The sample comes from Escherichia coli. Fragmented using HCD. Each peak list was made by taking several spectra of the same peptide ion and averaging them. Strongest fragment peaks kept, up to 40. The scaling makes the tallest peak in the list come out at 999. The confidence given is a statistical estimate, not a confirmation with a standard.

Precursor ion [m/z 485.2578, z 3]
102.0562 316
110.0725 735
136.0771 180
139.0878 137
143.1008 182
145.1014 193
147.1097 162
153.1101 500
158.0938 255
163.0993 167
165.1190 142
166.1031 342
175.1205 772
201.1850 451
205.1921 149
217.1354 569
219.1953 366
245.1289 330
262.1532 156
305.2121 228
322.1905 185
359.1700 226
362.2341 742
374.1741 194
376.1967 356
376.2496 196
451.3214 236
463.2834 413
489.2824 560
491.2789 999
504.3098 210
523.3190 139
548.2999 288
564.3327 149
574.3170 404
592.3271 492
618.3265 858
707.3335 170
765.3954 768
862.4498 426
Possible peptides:
#1 (+304.21)-GETPFEINSR | confident
Modifications: an iTRAQ 8-plex tag on the N-terminus
Elemental formula: C56[13C]7H100N17[15N]O21
Calculated monoisotopic mass: 1452.7516 Da
Bonds covered: 9 of 9
From protein: Protein YdgA (ydgA, P77804)
Protein positions: 137-146
Order taken from the database: none
Fragment assignments:
mz,ion
102.0562,imm. E
158.0938,y(1)-NH3+
175.1205,y(1)+
245.1289,y(2)-NH3+
262.1532,y(2)+
305.2121,intact tag
359.1700,y(3)-NH3+
362.2341,b(1)+
374.1741,internal PFE
376.1967,y(3)+
463.2834,a(2)+
489.2824,y(4)+
491.2789,b(2)+
564.3327,a(3)+
574.3170,b(3)-H2O+
592.3271,b(3)+
618.3265,y(5)+
765.3954,y(6)+
862.4498,y(7)+